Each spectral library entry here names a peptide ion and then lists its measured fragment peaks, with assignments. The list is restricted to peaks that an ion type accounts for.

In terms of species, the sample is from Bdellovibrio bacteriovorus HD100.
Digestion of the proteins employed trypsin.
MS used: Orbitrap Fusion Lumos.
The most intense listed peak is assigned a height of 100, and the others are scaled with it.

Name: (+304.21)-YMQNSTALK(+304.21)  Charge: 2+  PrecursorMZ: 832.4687
305.214,27 (intact tag)
440.282,28 (a1)
451.319,100 (y1)
468.277,88 (b1)
564.403,48 (y2)
599.318,45 (b2)
635.439,32 (y3)
727.374,37 (b3)
736.485,18 (y4)
823.959,25 (parent-NH3(2+))
841.420,26 (b4)
920.540,16 (y6-NH3)
937.563,33 (y6)
1029.501,41 (b6)
1082.527,25 (b7-H2O)
1100.535,60 (b7)
1196.665,34 (y8)
1213.621,49 (b8)
Estimated confidence: confident

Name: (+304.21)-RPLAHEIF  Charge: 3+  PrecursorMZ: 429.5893
110.071,12 (immonium H)
120.081,14 (immonium F)
166.086,10 (y1)
231.161,2 (b1(2+))
249.098,1 (HE-H2O internal)
267.107,1 (HE internal)
279.170,2 (y2)
371.748,18 (b4(2+))
440.277,100 (b5(2+))
496.285,4 (b6-NH3(2+))
504.799,66 (b6(2+))
548.281,1 (PLAHE internal)
561.340,1 (b7(2+))
654.427,2 (b3-NH3)
714.495,2 (a4)
725.467,5 (b4-NH3)
742.489,5 (b4)
Estimated confidence: confident

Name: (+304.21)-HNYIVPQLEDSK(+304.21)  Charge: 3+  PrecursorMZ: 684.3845
221.641,3 (b1(2+))
226.118,32 (PQ internal)
278.661,52 (b2(2+))
305.214,7 (intact tag)
339.202,10 (PQL internal)
360.193,100 (b3(2+))
414.278,4 (a1)
416.735,22 (b4(2+))
442.273,19 (b1)
451.319,25 (y1)
466.269,7 (b5(2+))
538.351,30 (y2)
552.300,6 (y7-NH3(2+))
556.315,22 (b2)
560.811,16 (y7(2+))
583.271,5 (PQLED internal)
635.368,2 (b8(2+))
653.378,27 (y3)
691.384,10 (a3)
719.378,31 (b3)
764.405,4 (y4-H2O)
782.421,29 (y4)
804.468,8 (a4)
815.436,2 (b4-NH3)
832.462,33 (b4)
895.505,27 (y5)
903.530,5 (a5)
931.530,27 (b5)
1005.548,1 (y6-H2O)
1006.533,6 (y6-NH3)
1023.562,4 (y6)
1102.611,2 (y7-H2O)
1120.615,23 (y7)
1219.689,1 (y8)
Estimated confidence: confident

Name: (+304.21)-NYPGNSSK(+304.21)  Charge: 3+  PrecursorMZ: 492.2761
305.216,11 (intact tag)
419.258,86 (b1)
451.319,56 (y1)
538.353,25 (y2)
554.326,45 (a2)
582.320,100 (b2)
625.383,16 (y3)
736.394,22 (b4)
779.420,17 (y5-NH3)
850.442,13 (b5)
Estimated confidence: confident

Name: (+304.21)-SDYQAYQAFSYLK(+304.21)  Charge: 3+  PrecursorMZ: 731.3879
136.075,64 (immonium Y)
200.103,5 (QA internal)
207.112,6 (AY-CO internal)
235.107,7 (AY internal)
292.128,21 (YQ internal)
305.213,6 (intact tag)
363.165,10 (YQA internal)
392.246,4 (b1)
451.319,81 (y1)
507.272,36 (b2)
564.403,58 (y2)
642.340,3 (a3)
670.335,28 (b3)
727.465,27 (y3)
770.399,6 (a4)
798.393,49 (b4)
814.497,31 (y4)
841.435,6 (a5)
851.415,2 (b5-H2O)
852.407,6 (b5-NH3)
869.430,100 (b5)
943.554,2 (y5-H2O)
961.565,13 (y5)
1004.495,6 (a6)
1032.491,25 (b6)
1032.608,6 (y6)
1160.547,8 (b7)
1231.593,5 (b8)
1447.681,1 (b10-H2O)
Estimated confidence: confident